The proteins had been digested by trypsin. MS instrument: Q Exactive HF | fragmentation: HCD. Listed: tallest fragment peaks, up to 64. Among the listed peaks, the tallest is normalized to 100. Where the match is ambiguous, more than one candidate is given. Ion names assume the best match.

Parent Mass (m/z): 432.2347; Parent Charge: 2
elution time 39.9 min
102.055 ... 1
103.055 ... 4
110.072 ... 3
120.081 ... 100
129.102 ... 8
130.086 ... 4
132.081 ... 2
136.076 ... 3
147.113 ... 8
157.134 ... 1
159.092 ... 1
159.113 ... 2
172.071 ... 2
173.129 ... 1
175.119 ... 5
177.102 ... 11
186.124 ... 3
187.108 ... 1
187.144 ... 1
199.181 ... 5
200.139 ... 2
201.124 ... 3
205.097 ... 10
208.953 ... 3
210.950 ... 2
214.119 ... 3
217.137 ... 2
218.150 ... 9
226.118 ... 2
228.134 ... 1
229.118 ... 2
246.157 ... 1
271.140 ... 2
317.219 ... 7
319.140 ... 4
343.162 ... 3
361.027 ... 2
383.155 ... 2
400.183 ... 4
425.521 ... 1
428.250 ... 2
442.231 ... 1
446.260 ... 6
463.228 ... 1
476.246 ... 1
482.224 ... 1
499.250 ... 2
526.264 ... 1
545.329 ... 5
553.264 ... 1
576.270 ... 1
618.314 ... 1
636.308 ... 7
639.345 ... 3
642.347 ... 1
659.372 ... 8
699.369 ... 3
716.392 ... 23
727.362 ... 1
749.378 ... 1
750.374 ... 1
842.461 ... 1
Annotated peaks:
y1 +K 147.113
y2 +A 218.150
y3 +V 317.219
y4 +E 446.260
y5 +V 545.329
y6 +N 659.372
y7 +G 716.392
b2 +FG 205.097
b3 +N 319.140
y1-18 129.102
y1-17 130.086
y2-18 200.139
y2-17 201.124
y4-18 428.250
y6-17 642.347
y7-17 699.369
a2 177.102
internal GN 172.071
internal NV-28 186.124
internal NV 214.119
internal VE 229.118
internal GNV 271.140
internal NVE 343.162
internal GNVE 400.183
internal NVEV 442.231
Imm-E 102.055
Imm-F 120.081
Call: FGNVEVAK
Chance of being right: 99%
Theoretical neutral mass: 862.4549 Da
Matched intensity: 77%
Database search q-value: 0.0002
Observed mass: 862.455 Da
Order taken from the database: none